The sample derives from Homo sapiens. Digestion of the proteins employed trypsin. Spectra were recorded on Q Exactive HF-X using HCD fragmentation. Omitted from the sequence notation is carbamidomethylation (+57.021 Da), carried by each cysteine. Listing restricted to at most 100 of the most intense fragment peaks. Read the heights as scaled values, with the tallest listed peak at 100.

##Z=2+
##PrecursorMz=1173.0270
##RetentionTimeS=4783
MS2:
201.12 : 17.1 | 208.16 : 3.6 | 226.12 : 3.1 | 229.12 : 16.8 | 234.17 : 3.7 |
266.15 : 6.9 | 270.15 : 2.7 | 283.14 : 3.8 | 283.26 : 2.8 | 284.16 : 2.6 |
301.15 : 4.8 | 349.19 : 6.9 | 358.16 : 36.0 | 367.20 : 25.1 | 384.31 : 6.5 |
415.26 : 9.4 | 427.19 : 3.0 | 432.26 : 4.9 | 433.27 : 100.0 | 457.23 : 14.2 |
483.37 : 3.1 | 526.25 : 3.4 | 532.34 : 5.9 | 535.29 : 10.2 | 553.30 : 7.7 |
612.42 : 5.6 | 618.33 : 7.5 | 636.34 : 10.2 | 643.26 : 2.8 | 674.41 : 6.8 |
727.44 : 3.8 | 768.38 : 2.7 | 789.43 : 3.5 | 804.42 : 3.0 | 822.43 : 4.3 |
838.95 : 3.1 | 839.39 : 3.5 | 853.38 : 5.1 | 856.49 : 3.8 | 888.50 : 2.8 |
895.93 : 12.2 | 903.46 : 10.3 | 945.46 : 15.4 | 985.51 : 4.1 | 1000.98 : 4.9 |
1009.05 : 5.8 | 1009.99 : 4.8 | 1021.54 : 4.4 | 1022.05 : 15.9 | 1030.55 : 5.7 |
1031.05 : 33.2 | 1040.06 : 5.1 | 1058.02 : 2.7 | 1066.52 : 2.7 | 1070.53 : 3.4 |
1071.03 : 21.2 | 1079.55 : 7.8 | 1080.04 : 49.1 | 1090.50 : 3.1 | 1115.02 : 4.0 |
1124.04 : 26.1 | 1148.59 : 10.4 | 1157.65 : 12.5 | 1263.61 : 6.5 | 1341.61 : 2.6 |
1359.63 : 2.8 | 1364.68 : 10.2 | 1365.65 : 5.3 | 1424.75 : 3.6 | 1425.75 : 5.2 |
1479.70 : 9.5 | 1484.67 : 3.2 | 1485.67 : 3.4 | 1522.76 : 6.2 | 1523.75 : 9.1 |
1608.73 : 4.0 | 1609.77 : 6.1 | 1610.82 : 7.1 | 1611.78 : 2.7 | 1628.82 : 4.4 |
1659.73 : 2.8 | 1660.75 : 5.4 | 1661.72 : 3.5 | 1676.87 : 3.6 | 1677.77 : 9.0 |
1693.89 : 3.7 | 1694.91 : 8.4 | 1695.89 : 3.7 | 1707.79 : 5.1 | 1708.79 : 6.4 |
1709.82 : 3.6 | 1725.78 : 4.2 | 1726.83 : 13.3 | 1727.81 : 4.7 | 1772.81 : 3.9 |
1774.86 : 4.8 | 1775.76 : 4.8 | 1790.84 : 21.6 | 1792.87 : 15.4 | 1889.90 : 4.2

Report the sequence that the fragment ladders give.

Precursor m/z 1173.0270, charge 2+, neutral mass 2344.039 Da.

Start at 19.018 (water plus a proton) and follow the y series from the C-terminus:
y(n) 283.26: +264.24 = a gap, not read here
y(n) 384.31: +101.05 = T
y(n) 483.37: +99.06 = V
y(n) 612.42: +129.05 = E
y(n) 727.44: +115.02 = D
y(n) 856.49: +129.05 = E
y(n) 985.51: +129.02 = E
y(n) 1148.59: +163.08 = Y
y(n) 1263.61: +115.02 = D
y(n) 1364.68: +101.07 = T
y(n) 1479.70: +115.02 = D
y(n) 1608.73: +129.03 = E
Spacing between the final y ion and MH+: 736.32 = a gap, not read here

b ladder (N-terminus first), start = proton (1.007):
b2 229.12: +228.11 = a gap (could be D + L/I, or E + V, or M + P, in either order)
b3 358.16: +129.04 = E
b4 457.23: +99.07 = V

b 457.23 plus y 1608.73 differs from the neutral mass plus two protons by 280.09 = a gap, not read here

Result: (228.11 Da)EV(280.09 Da)EDTDYEEDEVT(264.24 Da), incomplete where a mass is shown.

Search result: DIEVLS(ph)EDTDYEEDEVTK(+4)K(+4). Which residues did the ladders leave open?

228.11 Da is DI, whose residues add up to 228.111.
280.09 Da is LS(ph), whose residues add up to 280.082.
264.24 Da is K(+4)K(+4), whose residues add up to 264.240.
Calculated mass 2344.033 Da; observed 2344.039 Da.

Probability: 99%
Matched peaks:
y2 283.26
y3 384.31
y4 483.37
y5 612.42
y6 727.44
y7 856.49
y8 985.51
y9 1148.59
y10 1263.61
y11 1364.68
y12 1479.70
y13 1608.73
y14 1775.76
b2 229.12
b3 358.16
b4 457.23
y14-H3PO4 1677.77
y14-H3PO4²⁺ 839.39
y15-H3PO4 1790.84
y15-H3PO4²⁺ 895.93
y16-H3PO4 1889.90
y16-H3PO4²⁺ 945.46
y17-H3PO4²⁺ 1009.99
y18-H3PO4²⁺ 1066.52
b7-H3PO4 768.38
a2 201.12
parent-H3PO4²⁺ 1124.04